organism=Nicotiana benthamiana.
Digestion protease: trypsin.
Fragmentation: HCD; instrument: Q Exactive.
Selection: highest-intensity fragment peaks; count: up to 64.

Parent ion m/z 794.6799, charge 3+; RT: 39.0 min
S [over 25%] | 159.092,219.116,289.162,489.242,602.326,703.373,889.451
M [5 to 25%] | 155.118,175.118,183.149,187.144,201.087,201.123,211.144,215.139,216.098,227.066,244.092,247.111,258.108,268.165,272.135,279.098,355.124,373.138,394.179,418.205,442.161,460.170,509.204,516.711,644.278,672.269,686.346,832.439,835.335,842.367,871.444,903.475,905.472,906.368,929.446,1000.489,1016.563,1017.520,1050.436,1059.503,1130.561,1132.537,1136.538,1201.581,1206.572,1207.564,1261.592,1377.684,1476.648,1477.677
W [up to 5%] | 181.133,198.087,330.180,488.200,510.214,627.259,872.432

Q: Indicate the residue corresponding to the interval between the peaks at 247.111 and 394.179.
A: The gap is 147.068, which matches phenylalanine (F), residue mass 147.068.

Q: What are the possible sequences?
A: M(ox)VFDYYASGAEDQWTLAENR
Match probability: 0.99

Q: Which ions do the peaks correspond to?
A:
159.092: imm(W)
175.118: y(1)
187.144: int(TL-CO)
198.087: int(ASG-H2O)
201.087: int(AE)
215.139: int(TL)
216.098: int(ASG)
219.116: a(2)
244.092: int(DQ)
247.111: b(2)
258.108: int(GAE)
272.135: y(2)-NH3
279.098: int(DY)
289.162: y(2)
330.180: b(3)-CH4SO
355.124: int(EDQ-H2O)
373.138: int(EDQ)
394.179: b(3)
418.205: y(3)
442.161: int(DYY)
489.242: y(4)
509.204: b(4)
602.326: y(5)
644.278: a(5)
672.269: b(5)
686.346: y(6)-NH3
703.373: y(6)
835.335: b(6)
842.367: b(7)-CH4SO
871.444: y(7)-H2O
872.432: y(7)-NH3
889.451: y(7)
906.368: b(7)
1000.489: y(8)-NH3
1017.520: y(8)
1050.436: b(9)
1132.537: y(9)
1261.592: y(10)

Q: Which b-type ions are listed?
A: b2, b3, b4, b5, b6, b7 and b9.

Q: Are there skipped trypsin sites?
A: No site was missed.

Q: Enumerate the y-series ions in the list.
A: y1, y2, y3, y4, y5, y6, y7, y8, y9 and y10.

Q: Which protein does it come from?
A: (S)-2-hydroxy-acid oxidase (LOC104232443, A0A1U7WZD9, Nicotiana sylvestris), residues 21 to 40; it is shared, with other genes numbering 5.